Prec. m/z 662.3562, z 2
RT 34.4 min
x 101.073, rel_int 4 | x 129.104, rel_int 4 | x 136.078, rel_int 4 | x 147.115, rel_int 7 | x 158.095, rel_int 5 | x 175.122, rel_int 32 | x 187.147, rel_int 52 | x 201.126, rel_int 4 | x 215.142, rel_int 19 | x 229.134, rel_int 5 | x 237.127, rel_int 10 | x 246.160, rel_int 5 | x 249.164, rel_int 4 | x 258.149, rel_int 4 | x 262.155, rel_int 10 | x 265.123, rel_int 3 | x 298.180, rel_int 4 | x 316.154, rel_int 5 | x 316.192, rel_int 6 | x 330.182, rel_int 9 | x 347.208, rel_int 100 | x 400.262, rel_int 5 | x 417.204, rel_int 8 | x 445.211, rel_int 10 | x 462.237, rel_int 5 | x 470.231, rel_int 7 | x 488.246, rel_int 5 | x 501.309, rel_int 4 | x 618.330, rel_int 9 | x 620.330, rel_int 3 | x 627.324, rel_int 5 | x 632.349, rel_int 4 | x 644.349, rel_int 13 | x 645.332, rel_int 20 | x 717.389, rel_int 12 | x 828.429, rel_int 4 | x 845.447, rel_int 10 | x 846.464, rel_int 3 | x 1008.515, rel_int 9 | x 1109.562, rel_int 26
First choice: TITYQSETGPVK (prob. 99%)
Molecular formula: C58H94N14O21; Theoretical neutral mass: 1322.6718 Da; Matched intensity: 37%; Cleavages seen: 7 of 11; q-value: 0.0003; Protein's organism: Brochothrix thermosphacta; Order not fixed by the main ion series: T1-I2, S6-E7, G9-V11
Assigned peaks:
m/z 187.147: a2
m/z 1109.562: y10
m/z 215.142: b2
m/z 717.389: y7
m/z 845.447: y8
m/z 1008.515: y9
m/z 147.115: y1
m/z 316.192: b3
m/z 400.262: y4
m/z 298.180: b3-H2O
m/z 501.309: y5
m/z 101.073: Q immonium
m/z 828.429: y8-NH3
m/z 129.104: y1-H2O
m/z 136.078: Y immonium

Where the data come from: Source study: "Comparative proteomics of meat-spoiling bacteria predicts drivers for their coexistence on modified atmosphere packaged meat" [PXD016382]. Experimental condition: material: bacterial cells; medium: meat simulation medium; time: exponential growth phase. Digestion was done with trypsin. The mass spectrometer used was Q Exactive HF-X, with HCD as the fragmentation method.